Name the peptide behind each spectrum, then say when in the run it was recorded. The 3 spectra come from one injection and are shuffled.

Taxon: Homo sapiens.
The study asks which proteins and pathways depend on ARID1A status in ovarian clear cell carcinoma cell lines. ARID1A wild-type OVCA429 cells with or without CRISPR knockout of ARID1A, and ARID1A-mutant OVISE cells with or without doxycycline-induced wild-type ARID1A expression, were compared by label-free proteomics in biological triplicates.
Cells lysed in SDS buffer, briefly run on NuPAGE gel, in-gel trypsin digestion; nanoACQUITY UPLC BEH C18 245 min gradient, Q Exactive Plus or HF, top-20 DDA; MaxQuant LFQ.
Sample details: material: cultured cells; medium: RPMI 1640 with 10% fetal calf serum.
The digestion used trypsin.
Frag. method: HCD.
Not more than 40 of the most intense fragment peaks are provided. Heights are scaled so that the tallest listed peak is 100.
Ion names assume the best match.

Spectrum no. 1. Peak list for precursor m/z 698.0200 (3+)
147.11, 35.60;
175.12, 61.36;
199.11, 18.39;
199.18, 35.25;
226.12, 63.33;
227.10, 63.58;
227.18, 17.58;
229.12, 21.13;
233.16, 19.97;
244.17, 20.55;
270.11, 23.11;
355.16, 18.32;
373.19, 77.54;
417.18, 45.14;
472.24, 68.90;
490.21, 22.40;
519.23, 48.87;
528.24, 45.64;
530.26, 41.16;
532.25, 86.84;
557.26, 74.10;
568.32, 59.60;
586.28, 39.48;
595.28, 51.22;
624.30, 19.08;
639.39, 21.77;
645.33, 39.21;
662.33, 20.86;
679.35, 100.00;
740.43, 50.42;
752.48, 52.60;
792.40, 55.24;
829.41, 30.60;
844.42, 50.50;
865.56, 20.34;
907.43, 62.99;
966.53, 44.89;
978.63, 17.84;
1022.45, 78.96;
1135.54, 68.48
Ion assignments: y(1) = 175.12, y(4) = 532.25, y(5) = 645.33, y(6) = 792.40, y(7) = 907.43, y(8) = 1022.45, y(9) = 1135.54, b(4) = 472.24, b(7) = 844.42, b(2)-H2O = 227.10, b(3)-H2O = 355.16, b(6)-H2O = 679.35, internal-IL-CO = 199.18, internal-PQ = 226.12, internal-IL = 227.18, internal-LD = 229.12, internal-PQF = 373.19
Possible identities:
1. [Acetyl]-TTQVPQFILDDFIQNDR (99%)
Elution time: 198.5 minutes

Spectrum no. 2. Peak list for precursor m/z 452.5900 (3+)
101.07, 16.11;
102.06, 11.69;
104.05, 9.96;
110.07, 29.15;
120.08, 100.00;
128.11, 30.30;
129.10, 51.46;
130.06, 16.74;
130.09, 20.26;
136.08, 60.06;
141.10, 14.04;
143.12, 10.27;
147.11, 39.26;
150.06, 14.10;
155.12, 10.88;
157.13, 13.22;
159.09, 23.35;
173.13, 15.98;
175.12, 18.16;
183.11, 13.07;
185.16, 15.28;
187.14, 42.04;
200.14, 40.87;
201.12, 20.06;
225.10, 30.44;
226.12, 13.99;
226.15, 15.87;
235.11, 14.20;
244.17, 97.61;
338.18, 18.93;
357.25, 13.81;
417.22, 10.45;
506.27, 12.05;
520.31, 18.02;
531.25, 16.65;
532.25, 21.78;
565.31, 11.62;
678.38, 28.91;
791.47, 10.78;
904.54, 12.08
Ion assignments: y(1) = 147.11, y(2) = 244.17, y(3) = 357.25, y(4) = 520.31, y(7) = 791.47, y(8) = 904.54, b(5) = 565.31, b(6) = 678.38, y(1)-H2O = 129.10, y(1)-NH3 = 130.09, y(2)-H2O = 226.15, a(2) = 200.14, internal-ISH = 338.18, immonium H = 110.07, immonium Y = 136.08
Possible identities:
1. NISHLISAYLPK (90%)
Elution time: 129.2 minutes

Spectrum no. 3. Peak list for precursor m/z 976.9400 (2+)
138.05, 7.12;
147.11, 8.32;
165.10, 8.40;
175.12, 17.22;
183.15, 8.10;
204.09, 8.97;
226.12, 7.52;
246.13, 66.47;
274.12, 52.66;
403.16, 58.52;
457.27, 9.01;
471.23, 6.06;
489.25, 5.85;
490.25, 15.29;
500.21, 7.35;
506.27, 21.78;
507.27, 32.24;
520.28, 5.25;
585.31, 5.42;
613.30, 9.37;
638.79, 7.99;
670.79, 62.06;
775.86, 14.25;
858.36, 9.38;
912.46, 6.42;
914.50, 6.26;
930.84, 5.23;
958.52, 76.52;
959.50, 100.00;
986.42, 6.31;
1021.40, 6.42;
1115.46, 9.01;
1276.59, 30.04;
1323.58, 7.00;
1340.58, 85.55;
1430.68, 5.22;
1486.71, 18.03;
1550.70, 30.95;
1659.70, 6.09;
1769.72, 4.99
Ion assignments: y(1) = 147.11, y(7) = 858.36, y(8) = 986.42, y(9) = 1115.46, y(11) = 1340.58, y(11)++ = 670.79, y(13) = 1550.70, y(13)++ = 775.86, b(2) = 274.12, b(3) = 403.16, b(4) = 500.21, b(5) = 613.30, y(11)-CH4SO++ = 638.79, y(13)-CH4SO = 1486.71, a(2) = 246.13, a(5) = 585.31, internal-PQ = 226.12
Possible identities:
1. C[Carbamidomethyl]LEPLPQEQGNM[Oxidation]EYTK (99%)
Elution time: 57.8 minutes